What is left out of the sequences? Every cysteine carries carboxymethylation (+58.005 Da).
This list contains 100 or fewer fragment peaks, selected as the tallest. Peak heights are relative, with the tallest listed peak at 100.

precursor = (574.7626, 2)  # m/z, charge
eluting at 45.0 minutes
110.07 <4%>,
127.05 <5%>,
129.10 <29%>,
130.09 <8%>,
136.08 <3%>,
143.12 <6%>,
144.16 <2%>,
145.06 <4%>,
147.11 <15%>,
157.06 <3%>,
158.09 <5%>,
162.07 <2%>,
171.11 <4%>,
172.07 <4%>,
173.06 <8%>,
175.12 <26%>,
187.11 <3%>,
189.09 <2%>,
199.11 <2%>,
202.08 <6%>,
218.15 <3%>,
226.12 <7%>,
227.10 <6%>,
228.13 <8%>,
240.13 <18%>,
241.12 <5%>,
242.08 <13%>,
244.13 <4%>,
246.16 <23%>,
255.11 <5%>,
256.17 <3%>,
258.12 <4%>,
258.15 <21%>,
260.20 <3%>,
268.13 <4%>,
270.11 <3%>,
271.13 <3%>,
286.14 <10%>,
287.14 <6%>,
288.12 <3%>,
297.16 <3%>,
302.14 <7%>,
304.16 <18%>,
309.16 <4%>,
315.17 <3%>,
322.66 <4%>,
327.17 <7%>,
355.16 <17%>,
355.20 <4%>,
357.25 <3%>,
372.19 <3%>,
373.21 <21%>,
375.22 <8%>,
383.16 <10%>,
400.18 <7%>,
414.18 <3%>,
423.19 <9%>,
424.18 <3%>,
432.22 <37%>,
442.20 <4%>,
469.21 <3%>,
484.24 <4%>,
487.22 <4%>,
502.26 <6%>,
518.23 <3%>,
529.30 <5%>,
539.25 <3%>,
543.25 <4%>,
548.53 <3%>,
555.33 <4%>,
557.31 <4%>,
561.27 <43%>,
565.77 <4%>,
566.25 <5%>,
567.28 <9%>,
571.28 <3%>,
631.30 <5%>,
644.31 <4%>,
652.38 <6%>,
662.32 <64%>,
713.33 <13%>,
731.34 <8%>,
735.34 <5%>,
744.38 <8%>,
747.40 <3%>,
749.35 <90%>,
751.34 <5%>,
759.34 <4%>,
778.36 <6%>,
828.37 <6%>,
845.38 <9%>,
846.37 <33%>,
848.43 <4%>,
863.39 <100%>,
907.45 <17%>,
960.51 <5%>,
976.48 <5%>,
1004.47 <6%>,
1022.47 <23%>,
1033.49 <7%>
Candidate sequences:
1. N[Deamidated]GLNSTEGEAR	0.99
Formula: C44H73N15O21 | Mass error: +0.1 ppm | Share of listed intensity explained: 58% | Bond coverage: 9 of 10 | Protein: BTB/POZ domain-containing protein KCTD3 (KCTD3, Q9Y597) | Location: 150-160 | Order taken from the database: G8-E9
Ions assigned: 143.12: internal GL-CO | 145.06: a2 | 158.09: y1-NH3 | 171.11: internal GL | 173.06: b2 | 175.12: y1 | 189.09: internal ST | 202.08: internal NS | 228.13: internal LN | 246.16: y2 | 258.15: a3 | 268.13: b3-H2O | 270.11: internal TEG-H2O | 286.14: b3 | 288.12: internal TEG | 297.16: internal LNS-H2O | 315.17: internal LNS | 322.66: y6-H2O²⁺ | 383.16: b4-NH3 | 400.18: b4 | 423.19: y8-H2O²⁺ | 432.22: y4 | 469.21: b5-H2O | 487.22: b5 | 543.25: y5-H2O | 561.27: y5 | 565.77: p-H2O²⁺ | 566.25: p-NH3²⁺ | 662.32: y6 | 731.34: y7-H2O | 749.35: y7 | 845.38: y8-H2O | 846.37: y8-NH3 | 863.39: y8 | 976.48: y9 | 1033.49: y10

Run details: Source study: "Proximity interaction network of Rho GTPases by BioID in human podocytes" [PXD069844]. organism=Homo sapiens. Peptides were produced with trypsin as the protease. MS/MS acquired on Orbitrap Fusion.